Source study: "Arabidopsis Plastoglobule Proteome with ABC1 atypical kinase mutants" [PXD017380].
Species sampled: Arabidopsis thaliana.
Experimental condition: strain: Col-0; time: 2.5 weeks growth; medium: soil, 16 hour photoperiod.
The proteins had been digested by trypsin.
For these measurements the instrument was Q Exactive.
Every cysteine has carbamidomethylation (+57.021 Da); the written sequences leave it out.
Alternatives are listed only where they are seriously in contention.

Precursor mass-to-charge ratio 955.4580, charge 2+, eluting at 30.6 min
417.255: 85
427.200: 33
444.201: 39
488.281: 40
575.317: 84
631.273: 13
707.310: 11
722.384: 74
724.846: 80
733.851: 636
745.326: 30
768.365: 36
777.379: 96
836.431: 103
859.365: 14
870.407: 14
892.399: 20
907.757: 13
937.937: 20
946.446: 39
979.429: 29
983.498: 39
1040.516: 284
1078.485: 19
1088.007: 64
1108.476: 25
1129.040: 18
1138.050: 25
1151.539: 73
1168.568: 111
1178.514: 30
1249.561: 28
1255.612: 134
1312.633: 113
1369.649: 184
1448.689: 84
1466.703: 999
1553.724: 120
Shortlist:
1. LENSPGGSQGFNFSAGAAAK [very high]
PTMs: none
Chemical formula: C82H124N24O29
Theoretical neutral mass: 1908.8966 Da
Matched intensity: 88%
Bond coverage: 12 of 19
Order taken from the database: L1-N3, A15-K20
Marked peaks: 488.281 = y6, 575.317 = y7, 722.384 = y8, 836.431 = y9, 983.498 = y10, 1040.516 = y11, 1168.568 = y12, 1255.612 = y13, 1312.633 = y14, 1369.649 = y15, 1466.703 = y16, 733.851 = y16(2+), 1553.724 = y17, 777.379 = y17(2+), 444.201 = b4, 870.407 = b9, 1151.539 = y12-17, 1448.689 = y16-18, 724.846 = y16-18(2+), 768.365 = y17-18(2+), 946.446 = parent-18(2+)